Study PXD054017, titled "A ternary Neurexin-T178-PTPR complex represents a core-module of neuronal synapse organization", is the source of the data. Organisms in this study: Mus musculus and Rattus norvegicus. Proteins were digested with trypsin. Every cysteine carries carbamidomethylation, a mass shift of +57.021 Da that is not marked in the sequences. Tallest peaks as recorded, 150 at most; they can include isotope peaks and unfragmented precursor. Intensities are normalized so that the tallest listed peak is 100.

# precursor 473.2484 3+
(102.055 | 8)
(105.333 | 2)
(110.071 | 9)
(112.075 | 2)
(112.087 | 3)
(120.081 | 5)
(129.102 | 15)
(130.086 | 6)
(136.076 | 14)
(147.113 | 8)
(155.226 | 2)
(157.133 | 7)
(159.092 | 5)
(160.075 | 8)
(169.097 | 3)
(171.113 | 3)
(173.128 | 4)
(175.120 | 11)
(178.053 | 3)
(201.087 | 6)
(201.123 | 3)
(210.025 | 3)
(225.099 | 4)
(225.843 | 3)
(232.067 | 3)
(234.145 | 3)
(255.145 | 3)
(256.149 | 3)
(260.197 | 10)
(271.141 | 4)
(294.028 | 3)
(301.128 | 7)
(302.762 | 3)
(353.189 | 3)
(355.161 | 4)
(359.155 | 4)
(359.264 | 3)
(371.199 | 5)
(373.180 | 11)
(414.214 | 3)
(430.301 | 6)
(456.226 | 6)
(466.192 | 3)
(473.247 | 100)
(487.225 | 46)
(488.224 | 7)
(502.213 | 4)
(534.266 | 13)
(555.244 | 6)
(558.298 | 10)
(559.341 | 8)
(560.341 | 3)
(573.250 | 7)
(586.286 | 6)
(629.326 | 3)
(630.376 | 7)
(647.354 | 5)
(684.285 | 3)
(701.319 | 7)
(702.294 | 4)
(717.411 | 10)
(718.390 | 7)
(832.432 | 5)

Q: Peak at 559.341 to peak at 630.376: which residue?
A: A gap of 71.035 fits alanine (A), residue mass 71.037.

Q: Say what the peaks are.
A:
147.113: y_1
260.197: y_2
359.264: y_3
430.301: y_4
559.341: y_5
630.376: y_6
717.411: y_7
832.432: y_8
373.180: b_3
487.225: b_4
586.286: b_5
701.319: b_6
129.102: y_1-H2O
130.086: y_1-NH3
684.285: b_6-NH3
558.298: a_5
473.247: p 3+
359.155: internal SAEA
102.055: immonium E
112.087: immonium R-NH3
488.224: b_4 iso1
560.341: y_5 iso1

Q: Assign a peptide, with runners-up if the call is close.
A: RSENVDSAEAVLK
Certainty: very strong, 99%

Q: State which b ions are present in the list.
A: b3, b4, b5 and b6.